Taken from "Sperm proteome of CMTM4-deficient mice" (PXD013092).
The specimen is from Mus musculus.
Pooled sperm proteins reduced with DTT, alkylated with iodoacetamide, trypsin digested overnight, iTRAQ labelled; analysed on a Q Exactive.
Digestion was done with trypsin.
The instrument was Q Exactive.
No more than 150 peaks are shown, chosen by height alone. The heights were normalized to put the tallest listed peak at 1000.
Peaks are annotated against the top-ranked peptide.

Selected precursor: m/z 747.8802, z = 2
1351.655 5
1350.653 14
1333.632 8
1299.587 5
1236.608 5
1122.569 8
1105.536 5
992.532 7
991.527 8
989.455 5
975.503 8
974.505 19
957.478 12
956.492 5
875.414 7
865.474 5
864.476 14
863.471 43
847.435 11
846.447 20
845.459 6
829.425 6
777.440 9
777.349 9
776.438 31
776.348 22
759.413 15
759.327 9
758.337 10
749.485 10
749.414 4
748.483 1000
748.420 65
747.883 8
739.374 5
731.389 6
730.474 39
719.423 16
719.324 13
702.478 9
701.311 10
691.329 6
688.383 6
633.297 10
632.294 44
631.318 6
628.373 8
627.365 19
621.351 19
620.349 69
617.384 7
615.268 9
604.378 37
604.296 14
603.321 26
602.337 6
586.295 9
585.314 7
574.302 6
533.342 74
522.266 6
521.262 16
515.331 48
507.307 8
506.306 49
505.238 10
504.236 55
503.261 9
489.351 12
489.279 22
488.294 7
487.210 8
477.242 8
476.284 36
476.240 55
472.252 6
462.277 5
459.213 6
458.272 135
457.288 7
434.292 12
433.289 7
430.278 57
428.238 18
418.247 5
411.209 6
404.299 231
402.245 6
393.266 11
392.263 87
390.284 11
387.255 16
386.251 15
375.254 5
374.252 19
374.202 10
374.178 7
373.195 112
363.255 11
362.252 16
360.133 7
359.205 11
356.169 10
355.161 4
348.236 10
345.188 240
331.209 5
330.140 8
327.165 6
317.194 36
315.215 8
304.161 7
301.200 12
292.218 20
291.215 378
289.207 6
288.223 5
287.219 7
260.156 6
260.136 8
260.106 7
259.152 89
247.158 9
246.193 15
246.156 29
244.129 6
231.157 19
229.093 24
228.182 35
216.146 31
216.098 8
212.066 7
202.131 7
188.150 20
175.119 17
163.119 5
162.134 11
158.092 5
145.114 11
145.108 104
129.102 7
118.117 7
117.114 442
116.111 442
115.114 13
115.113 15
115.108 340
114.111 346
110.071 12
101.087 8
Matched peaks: {"291.215": "y1", "392.263": "y2", "506.306": "y3", "620.349": "y4", "719.423": "y5", "776.438": "y6", "863.471": "y7", "991.527": "y8", "1122.569": "y9", "1236.608": "y10", "259.152": "b1", "373.195": "b2", "504.236": "b3", "632.294": "b4", "719.324": "b5", "776.348": "b6", "875.414": "b7", "989.455": "b8", "374.252": "y2-H2O", "488.294": "y3-H2O", "489.279": "y3-NH3", "602.337": "y4-H2O", "603.321": "y4-NH3", "759.413": "y6-NH3", "845.459": "y7-H2O", "846.447": "y7-NH3", "974.505": "y8-NH3", "1105.536": "y9-NH3", "356.169": "b2-NH3", "487.210": "b3-NH3", "615.268": "b4-NH3", "701.311": "b5-H2O", "758.337": "b6-H2O", "759.327": "b6-NH3", "231.157": "a1", "476.240": "a3", "604.296": "a4", "691.329": "a5", "739.374": "precursor-NH3++", "747.883": "precursor++", "216.098": "int. QS", "229.093": "int. NN", "244.129": "int. SGV", "260.106": "int. MQ", "330.140": "int. NNT", "145.108": "whole tag", "114.111": "tag reporter", "115.108": "tag reporter", "115.113": "tag reporter", "115.114": "tag reporter", "116.111": "tag reporter", "117.114": "tag reporter", "118.117": "tag reporter isotope", "260.156": "b1 isotope", "292.218": "y1 isotope", "374.202": "b2 isotope", "375.254": "y2-H2O isotope", "393.266": "y2 isotope", "477.242": "a3 isotope", "505.238": "b3 isotope", "507.307": "y3 isotope", "621.351": "y4 isotope", "633.297": "b4 isotope", "777.349": "b6 isotope", "777.440": "y6 isotope", "864.476": "y7 isotope", "865.474": "y7 2nd isotope", "975.503": "y8-NH3 isotope", "992.532": "y8 isotope"}
Candidates, best first: {"[iTRAQ4plex]-NNMQSGVNNTK[iTRAQ4plex]": "very high"}
Elemental formula: C54[13C]6H103N19[15N]2O21S | Precursor error: -2.8 ppm | Matched intensity: 55% | Backbone bonds with an ion: 10 of 10 | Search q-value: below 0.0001 | Observed mass: 1493.746 Da | Residues the ladder does not order: none